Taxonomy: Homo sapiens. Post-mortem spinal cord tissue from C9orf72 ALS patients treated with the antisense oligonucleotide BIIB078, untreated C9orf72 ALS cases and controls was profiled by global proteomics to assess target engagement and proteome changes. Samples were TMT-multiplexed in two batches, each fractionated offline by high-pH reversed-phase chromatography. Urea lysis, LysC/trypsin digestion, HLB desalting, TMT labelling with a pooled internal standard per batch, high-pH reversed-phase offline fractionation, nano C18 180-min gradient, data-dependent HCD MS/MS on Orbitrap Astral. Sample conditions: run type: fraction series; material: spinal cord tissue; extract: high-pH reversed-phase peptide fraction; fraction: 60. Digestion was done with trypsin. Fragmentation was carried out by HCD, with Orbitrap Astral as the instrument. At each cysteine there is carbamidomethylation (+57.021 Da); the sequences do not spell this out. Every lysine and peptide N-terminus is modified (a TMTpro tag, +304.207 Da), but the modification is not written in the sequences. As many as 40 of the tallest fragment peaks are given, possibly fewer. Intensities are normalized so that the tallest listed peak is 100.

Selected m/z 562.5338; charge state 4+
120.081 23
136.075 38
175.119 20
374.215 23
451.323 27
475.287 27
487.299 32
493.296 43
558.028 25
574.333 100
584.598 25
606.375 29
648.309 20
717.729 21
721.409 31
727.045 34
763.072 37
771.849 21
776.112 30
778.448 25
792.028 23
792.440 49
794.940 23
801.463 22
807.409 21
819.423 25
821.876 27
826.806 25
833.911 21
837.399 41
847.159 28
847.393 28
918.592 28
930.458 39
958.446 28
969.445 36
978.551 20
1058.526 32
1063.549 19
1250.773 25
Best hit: TSIDAYDNFDNISLAQR
Conf.: 0.99
Molecular formula: C91[13C]7H152N24[15N]2O34
Precursor error: -3.5 ppm
Intensity explained: 40%
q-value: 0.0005
Protein match: Clathrin heavy chain 1 (CLTC, Q00610)
Protein's organism: Homo sapiens
Residues whose order the peaks leave open: T1-S2, Y6-N8, F9-D10, N11-I12, A15-Q16
Annotated peaks:
120.081  immonium F
136.075  immonium Y
175.119  y1
374.215  y3
475.287  b2-H2O
487.299  y4
493.296  b2
558.028  prec-H2O++++
574.333  y5
606.375  b3
721.409  b4
792.440  b5
801.463  y7
1063.549  y9